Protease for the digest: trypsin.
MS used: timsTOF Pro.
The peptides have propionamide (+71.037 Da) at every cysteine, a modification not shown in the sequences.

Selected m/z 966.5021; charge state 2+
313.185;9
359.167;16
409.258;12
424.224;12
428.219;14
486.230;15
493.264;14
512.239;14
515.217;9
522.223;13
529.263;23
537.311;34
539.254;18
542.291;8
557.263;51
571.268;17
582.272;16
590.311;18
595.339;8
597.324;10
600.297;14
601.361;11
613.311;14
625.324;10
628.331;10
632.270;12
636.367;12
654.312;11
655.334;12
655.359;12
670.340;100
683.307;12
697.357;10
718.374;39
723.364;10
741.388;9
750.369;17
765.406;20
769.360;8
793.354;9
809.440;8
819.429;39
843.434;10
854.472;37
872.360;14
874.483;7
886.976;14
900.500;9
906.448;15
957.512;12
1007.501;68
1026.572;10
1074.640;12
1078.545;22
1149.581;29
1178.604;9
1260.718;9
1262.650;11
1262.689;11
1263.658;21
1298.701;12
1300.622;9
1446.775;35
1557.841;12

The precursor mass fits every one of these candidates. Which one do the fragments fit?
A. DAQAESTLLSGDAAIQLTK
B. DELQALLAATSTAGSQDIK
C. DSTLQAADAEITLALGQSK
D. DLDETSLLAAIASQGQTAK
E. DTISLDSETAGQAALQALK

Pick B, DELQALLAATSTAGSQDIK.

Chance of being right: 0.99
Ions assigned: internal LQA (313.185) | a5 (529.263) | b5-18 (539.254) | b5 (557.263) | y5 (590.311) | b6 (670.340) | y7 (718.374) | b7-18 (765.406) | y8 (819.429) | b8 (854.472) | y9 (906.448) | parent-18^2 (957.512) | y10 (1007.501) | y11 (1078.545) | y12 (1149.581) | y13 (1262.650) | y15 (1446.775) | y16-17 (1557.841)